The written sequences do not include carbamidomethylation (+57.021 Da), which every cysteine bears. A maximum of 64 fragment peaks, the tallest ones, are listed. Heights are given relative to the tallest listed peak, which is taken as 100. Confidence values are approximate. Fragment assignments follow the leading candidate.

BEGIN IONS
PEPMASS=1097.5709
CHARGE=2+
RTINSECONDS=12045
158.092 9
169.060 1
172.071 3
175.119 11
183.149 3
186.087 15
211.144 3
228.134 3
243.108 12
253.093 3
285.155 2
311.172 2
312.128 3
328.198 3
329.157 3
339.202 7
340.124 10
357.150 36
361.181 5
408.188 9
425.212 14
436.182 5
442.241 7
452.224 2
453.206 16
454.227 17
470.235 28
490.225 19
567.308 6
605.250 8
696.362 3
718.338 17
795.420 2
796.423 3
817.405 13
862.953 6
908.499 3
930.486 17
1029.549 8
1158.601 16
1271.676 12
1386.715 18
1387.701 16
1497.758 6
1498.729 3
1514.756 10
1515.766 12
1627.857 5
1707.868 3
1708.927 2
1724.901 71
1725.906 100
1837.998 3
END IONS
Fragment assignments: 175.12 (y1) | 361.18 (y3) | 490.23 (y4) | 605.25 (y5) | 718.34 (y6) | 817.41 (y7) | 930.49 (y8) | 1029.55 (y9) | 1158.60 (y10) | 1271.68 (y11) | 1386.72 (y12) | 1514.76 (y13) | 1627.86 (y14) | 1724.90 (y15) | 862.95 (y15^2+) | 1838.00 (y16) | 186.09 (b2) | 243.11 (b3) | 357.15 (b4) | 470.24 (b5) | 1497.76 (y13-NH3) | 1707.87 (y15-NH3) | 169.06 (b2-NH3) | 340.12 (b4-NH3) | 452.22 (b5-H2O) | 453.21 (b5-NH3) | 158.09 (a2) | 329.16 (a4) | 442.24 (a5) | 172.07 (int GN) | 183.15 (int LP-CO) | 211.14 (int LP) | 228.13 (int NL) | 285.16 (int GNL) | 339.20 (int PLQ) | 454.23 (int PLQD) | 567.31 (int PLQDI) | 1515.77 (y13 13C) | 1725.91 (y15 13C)
Best hit: NAGNLPLQDIEVLVLDEADR
Certainty: 0.99
Modifications: none
Formula: C94H156N26O34
Calculated monoisotopic mass: 2193.1277 Da
Precursor error: -0.2 ppm
Explained intensity: 88%
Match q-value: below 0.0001
Protein match: Probable ATP-dependent RNA helicase (PA3466, Q9HYE0)
Position in protein: 142-161
Taxon: Pseudomonas aeruginosa
Measured neutral mass: 2193.127 Da
Order taken from the database: N1-A2, A18-D19

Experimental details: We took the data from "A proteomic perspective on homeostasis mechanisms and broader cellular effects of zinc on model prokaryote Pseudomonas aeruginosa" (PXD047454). Sampled organism(s): Pseudomonas aeruginosa PAO1. Conditions of this sample: material: cells; medium: M9 minimal medium; time: 16 h (mid-log phase). The protein sample was treated with trypsin for digestion. Measurements were performed with Q Exactive as the instrument.